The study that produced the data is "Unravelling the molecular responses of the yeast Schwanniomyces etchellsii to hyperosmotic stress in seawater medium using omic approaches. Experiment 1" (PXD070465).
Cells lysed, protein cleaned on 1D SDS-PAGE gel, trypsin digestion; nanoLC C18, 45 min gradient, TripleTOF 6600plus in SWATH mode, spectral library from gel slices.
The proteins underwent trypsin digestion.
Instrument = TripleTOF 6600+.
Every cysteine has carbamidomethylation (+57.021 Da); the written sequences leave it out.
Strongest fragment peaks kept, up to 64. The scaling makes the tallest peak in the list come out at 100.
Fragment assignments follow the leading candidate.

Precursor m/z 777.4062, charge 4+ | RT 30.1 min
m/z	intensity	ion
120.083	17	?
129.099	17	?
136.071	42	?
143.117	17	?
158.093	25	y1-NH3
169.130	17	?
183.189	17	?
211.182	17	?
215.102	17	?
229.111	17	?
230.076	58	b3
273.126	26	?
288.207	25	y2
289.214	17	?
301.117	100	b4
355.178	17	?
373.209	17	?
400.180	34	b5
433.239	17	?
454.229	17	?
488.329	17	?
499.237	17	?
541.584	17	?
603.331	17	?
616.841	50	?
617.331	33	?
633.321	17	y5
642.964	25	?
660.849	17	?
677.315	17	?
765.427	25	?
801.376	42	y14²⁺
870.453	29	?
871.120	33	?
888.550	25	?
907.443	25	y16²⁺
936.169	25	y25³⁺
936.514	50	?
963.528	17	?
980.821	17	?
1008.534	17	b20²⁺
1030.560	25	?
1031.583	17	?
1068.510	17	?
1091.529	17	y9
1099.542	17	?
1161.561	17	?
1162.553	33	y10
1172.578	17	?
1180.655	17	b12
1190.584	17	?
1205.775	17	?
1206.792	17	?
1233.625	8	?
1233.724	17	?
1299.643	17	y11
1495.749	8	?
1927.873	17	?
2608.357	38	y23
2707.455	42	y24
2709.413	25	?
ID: DGGAVVPLRVDTIVISSQHAEEISTEDLR
ID confidence: 90%
Modifications: none
Chemical formula: C132H220N38O48
Calculated monoisotopic mass: 3105.5942 Da
Precursor mass error: +0.5 ppm
Backbone bonds with an ion: 12 of 28
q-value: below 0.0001
Precursor neutral mass: 3105.596 Da
Order not shown by the fragments: D1-G3, P7-T12, V14-I15, S16-Q18, E21-S24, T25-D27, L28-R29